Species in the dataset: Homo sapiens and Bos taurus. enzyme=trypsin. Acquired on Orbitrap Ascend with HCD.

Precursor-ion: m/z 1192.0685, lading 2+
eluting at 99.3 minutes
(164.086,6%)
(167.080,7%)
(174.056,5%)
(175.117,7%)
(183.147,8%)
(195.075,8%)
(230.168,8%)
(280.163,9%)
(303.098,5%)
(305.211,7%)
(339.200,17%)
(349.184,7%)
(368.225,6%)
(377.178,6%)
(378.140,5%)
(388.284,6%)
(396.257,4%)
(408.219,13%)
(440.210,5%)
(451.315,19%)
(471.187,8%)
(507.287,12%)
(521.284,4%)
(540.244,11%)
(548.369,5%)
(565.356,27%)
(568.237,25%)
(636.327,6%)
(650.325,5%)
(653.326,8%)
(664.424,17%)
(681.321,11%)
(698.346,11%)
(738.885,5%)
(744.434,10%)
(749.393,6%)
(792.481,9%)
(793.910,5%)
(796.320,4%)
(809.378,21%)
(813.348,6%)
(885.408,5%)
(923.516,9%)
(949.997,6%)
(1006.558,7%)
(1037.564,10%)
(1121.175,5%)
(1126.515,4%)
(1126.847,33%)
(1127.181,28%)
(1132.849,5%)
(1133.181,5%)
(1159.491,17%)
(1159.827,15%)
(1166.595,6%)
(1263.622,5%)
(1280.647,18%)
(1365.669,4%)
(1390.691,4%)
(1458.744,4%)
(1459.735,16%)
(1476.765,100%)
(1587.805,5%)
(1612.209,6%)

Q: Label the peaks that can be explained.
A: y10 (1476.765); y2 (565.356); b5-H3PO4 (568.237); b7-H3PO4 (809.378); y1 (451.315); y8 (1280.647); y3 (664.424); internal PLQ (339.200); y10-NH3 (1459.735); b6-H3PO4 (681.321); y6 (1037.564); y5 (923.516); y4 (792.481); b4-H3PO4 (471.187); tag ion (305.211); y7 (1166.595); internal S[Phospho]PL (378.140); y11-NH3 (1587.805); b2 (303.098); y11-H2O 2+ (793.910); internal PVNE (440.210); y10 2+ (738.885); b1 (174.056); y8-NH3 (1263.622); y10-H2O (1458.744)

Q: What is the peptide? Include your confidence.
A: [Acetyl]-MEVS[Phospho]PLQPVNENMQVNK[TMTpro] 0.99

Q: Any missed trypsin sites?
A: It has none.